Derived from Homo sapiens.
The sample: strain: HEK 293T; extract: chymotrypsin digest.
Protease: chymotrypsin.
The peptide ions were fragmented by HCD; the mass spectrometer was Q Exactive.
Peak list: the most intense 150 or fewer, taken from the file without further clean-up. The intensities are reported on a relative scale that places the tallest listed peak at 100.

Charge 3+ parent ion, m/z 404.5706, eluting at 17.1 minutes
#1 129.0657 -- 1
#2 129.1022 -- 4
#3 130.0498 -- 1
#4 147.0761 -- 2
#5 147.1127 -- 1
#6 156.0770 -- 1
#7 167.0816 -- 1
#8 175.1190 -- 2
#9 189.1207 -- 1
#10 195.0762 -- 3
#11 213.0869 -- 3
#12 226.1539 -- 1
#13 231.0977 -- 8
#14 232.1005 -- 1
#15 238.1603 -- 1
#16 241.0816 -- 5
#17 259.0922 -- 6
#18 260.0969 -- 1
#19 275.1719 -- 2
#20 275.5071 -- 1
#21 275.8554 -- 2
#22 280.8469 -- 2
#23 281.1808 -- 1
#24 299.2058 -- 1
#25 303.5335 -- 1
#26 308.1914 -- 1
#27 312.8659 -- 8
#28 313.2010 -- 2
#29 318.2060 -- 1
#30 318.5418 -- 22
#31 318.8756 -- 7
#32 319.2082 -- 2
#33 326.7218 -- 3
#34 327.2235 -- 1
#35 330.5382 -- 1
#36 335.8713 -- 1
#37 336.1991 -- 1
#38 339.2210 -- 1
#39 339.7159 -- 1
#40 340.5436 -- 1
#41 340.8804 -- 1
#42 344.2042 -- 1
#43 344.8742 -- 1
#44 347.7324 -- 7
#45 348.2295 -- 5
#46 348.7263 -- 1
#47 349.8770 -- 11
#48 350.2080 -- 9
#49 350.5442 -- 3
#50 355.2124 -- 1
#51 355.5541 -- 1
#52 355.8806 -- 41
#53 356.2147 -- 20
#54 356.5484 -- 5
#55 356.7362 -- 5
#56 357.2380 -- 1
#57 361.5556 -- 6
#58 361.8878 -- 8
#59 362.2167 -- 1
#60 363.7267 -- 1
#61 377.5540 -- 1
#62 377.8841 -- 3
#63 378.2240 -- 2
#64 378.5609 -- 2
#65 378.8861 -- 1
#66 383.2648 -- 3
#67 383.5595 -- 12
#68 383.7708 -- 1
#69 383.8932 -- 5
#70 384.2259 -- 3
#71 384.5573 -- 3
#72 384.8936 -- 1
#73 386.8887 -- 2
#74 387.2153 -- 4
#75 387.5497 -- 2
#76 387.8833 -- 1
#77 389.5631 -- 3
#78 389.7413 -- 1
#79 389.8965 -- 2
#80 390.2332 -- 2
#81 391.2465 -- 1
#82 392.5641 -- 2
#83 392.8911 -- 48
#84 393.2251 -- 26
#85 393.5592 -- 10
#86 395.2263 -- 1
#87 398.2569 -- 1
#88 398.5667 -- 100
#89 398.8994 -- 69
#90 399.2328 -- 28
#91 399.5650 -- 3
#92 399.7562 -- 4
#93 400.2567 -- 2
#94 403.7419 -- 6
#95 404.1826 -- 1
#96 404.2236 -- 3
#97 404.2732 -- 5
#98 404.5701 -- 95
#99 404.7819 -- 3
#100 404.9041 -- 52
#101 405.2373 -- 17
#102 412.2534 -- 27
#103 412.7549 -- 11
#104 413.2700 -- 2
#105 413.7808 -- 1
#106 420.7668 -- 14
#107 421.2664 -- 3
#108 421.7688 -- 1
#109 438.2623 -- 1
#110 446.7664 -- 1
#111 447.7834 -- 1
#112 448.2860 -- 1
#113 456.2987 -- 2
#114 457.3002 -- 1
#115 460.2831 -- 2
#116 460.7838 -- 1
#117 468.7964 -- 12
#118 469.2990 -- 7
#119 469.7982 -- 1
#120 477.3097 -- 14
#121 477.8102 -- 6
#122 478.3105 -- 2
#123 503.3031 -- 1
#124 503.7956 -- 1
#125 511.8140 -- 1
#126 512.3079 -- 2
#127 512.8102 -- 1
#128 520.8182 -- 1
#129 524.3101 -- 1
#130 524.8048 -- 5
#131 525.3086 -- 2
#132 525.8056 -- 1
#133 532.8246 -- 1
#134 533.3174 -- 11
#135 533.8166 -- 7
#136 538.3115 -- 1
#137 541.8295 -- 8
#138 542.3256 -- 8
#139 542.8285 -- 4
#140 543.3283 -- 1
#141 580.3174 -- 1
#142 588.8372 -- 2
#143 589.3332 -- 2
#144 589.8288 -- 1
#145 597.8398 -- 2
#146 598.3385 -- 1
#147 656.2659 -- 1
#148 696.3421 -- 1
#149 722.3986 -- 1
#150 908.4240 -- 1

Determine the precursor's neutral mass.
1210.690 Da, which is the difference m/z − 1.00728 multiplied by 3.

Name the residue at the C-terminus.
Q = glutamine.

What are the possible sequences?
EELPKRRRQ 90%; else EEIPKRRRQ 5%
These differ only by I and L, which have the same mass.

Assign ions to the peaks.
147.08 [y1], 308.19 [y4^2+], 420.77 [y6^2+], 280.85 [y6^3+], 477.31 [y7^2+], 318.54 [y7^3+], 541.83 [y8^2+], 361.56 [y8^3+], 259.09 [b2], 533.32 [b8^2+], 129.07 [y1-18], 130.05 [y1-17], 363.73 [y5-17^2+], 412.25 [y6-17^2+], 468.80 [y7-17^2+], 532.82 [y8-18^2+], 241.08 [b2-18], 524.31 [b8-18^2+], 524.80 [b8-17^2+], 231.10 [a2], 398.57 [parent-18^3+], 404.57 [parent^3+], 226.15 [int. PK], 232.10 [a2 13C], 260.10 [b2 13C], 281.18 [y6^3+ 13C], 318.88 [y7^3+ 13C], 319.21 [y7^3+ 13C2], 361.89 [y8^3+ 13C], 398.90 [parent-18^3+ 13C], 399.23 [parent-18^3+ 13C2], 399.57 [parent-18^3+ 13C3], 404.90 [parent^3+ 13C], 405.24 [parent^3+ 13C2], 412.75 [y6-17^2+ 13C], 421.27 [y6^2+ 13C], 421.77 [y6^2+ 13C2], 469.30 [y7-17^2+ 13C], 469.80 [y7-17^2+ 13C2], 477.81 [y7^2+ 13C], 478.31 [y7^2+ 13C2], 525.31 [b8-17^2+ 13C], 525.81 [b8-17^2+ 13C2], 533.82 [b8^2+ 13C]